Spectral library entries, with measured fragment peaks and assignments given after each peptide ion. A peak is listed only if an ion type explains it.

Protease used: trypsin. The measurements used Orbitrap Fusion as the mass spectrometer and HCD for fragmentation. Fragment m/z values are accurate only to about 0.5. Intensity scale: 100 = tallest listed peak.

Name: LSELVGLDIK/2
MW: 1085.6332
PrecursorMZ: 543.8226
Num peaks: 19
129.0 22 y1-H2O
147.1 21 y1
173.1 83 a2
183.1 36 b2-H2O
201.1 59 b2
260.2 39 y2
312.2 50 b3-H2O
330.2 52 b3
375.3 23 y3
443.2 15 b4
627.5 18 y6-NH3
644.5 89 y6
645.4 20 y6 13C
757.6 69 y7
758.5 26 y7 13C
868.6 15 y8-H2O
886.6 71 y8
973.7 100 y9
974.6 44 y9 13C
Posterior probability: 0.99